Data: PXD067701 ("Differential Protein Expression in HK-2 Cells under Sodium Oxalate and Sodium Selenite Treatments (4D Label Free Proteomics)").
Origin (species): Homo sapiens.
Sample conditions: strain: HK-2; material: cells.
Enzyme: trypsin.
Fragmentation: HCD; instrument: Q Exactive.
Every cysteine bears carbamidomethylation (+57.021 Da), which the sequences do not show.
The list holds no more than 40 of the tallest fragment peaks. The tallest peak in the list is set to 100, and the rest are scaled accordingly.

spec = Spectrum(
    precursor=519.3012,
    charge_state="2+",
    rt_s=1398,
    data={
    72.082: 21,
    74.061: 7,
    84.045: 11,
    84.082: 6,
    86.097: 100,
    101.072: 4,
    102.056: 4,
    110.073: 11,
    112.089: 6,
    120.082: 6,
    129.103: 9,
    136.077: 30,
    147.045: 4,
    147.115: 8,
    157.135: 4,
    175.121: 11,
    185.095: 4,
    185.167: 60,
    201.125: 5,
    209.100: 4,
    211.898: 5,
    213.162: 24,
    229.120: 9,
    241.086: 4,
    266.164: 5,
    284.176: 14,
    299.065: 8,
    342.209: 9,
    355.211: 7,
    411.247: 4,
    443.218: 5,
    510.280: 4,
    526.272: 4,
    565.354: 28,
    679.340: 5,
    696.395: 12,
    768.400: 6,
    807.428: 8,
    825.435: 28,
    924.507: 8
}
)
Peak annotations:
Imm-V 72.082
Imm-E-H2O 84.045
Imm-K-NH3 84.082
Imm-L/I 86.097
Imm-E 102.056
Imm-H 110.073
y1-H2O 129.103
y1 147.115
a2 185.167
internal-VE-CO 201.125
b2 213.162
internal-VE 229.120
y2-H2O 266.164
y2 284.176
b3 342.209
y3 355.211
y5 565.354
y6 696.395
y7-H2O 807.428
y7 825.435
y8 924.507
Candidate peptides:
#1 IVEMPLAHK, 99%
Formula: C47H80N12O12S
Monoisotopic mass: 1036.5739 Da
Mass error: +13.4 ppm
Matched intensity: 75%
Backbone bonds with an ion: 7 of 8
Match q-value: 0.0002
Organism: Homo sapiens
Observed mass: 1036.588 Da
Order not fixed by the main ion series: P5-L6